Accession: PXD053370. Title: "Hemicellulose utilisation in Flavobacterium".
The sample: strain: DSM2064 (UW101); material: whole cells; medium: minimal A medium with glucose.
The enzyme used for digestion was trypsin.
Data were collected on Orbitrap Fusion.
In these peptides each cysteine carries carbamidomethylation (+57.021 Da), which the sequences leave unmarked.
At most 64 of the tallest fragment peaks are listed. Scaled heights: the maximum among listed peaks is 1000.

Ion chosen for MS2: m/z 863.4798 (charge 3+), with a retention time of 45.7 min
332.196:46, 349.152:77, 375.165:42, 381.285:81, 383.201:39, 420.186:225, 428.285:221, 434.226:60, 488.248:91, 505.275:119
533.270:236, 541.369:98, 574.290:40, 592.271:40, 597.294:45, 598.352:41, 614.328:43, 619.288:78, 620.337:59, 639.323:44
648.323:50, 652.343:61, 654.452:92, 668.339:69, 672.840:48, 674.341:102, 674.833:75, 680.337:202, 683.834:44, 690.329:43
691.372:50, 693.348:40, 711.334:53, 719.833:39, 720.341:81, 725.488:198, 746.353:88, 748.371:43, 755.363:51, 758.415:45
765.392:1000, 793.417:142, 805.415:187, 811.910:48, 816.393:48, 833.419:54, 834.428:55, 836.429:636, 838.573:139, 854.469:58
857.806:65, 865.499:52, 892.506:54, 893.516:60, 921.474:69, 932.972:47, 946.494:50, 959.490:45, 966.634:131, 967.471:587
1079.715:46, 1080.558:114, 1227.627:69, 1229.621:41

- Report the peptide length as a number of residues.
  A total of 24 residues.

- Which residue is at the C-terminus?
  Lysine, symbol K.

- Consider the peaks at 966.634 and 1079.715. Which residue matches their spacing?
  The observed gap, 113.081, agrees with the residue mass of leucine or isoleucine (L/I), 113.084.

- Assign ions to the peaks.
  428.285 = y4 | 541.369 = y5 | 654.452 = y6 | 725.488 = y7 | 838.573 = y8 | 966.634 = y9 | 1079.715 = y10 | 892.506 = y17²⁺ | 620.337 = b5 | 691.372 = b6 | 805.415 = b7 | 959.490 = b9 | 719.833 = b13²⁺ | 755.363 = b14²⁺ | 674.341 = b6-NH3 | 746.353 = b14-H2O²⁺ | 857.806 = parent-NH3³⁺

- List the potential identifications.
  KTNYIANPGCFATAIQLALLPLAK - 0.99

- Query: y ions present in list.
  y4, y5, y6, y7, y8, y9, y10 and y17.

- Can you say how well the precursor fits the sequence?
  By calculation the m/z is 863.4805, which means an error of -0.8 ppm.